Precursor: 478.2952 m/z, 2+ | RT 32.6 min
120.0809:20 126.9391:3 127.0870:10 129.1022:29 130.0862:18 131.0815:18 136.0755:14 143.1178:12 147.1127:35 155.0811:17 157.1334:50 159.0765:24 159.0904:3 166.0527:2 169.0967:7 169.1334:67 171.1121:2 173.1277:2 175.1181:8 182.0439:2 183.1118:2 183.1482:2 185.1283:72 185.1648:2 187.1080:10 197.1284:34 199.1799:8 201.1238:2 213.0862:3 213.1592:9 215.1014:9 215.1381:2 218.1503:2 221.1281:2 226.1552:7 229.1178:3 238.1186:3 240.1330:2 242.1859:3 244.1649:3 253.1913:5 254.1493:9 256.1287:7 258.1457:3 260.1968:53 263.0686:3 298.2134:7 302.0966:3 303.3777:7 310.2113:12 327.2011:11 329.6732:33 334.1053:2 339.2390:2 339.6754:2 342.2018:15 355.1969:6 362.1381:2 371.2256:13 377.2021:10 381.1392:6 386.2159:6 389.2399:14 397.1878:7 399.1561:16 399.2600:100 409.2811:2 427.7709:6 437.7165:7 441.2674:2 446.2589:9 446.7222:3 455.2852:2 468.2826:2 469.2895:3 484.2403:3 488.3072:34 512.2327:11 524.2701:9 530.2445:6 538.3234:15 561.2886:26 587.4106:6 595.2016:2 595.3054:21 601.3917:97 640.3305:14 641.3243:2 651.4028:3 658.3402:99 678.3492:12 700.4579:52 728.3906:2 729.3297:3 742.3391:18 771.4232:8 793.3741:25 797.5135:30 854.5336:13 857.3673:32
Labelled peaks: {"129.1022": "y1-18", "130.0862": "y1-17", "131.0815": "a2", "147.1127": "y1", "159.0765": "b2", "238.1186": "b3-18", "242.1859": "y2-18", "254.1493": "internal GPV", "256.1287": "b3", "260.1968": "y2", "310.2113": "internal PVI", "327.2011": "a4", "342.2018": "internal IVE", "355.1969": "b4", "371.2256": "y3-18", "389.2399": "y3", "399.2600": "y7^2", "409.2811": "internal PVIV", "427.7709": "y8^2", "441.2674": "internal VIVE", "455.2852": "internal IVEL", "468.2826": "b5", "469.2895": "parent-18^2", "488.3072": "y4", "538.3234": "internal PVIVE", "601.3917": "y5", "651.4028": "internal PVIVEL", "700.4579": "y6", "797.5135": "y7", "854.5336": "y8"}
Putative IDs: {"TGPVIVELK": "confident, 99%"}
PTMs: none
Chemical formula: C44H78N10O13
Error: +0.9 ppm
Backbone bonds with an ion: 8 of 8
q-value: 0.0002
Neutral mass: 954.576 Da

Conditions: Enzyme: trypsin. How were the ions fragmented? By HCD.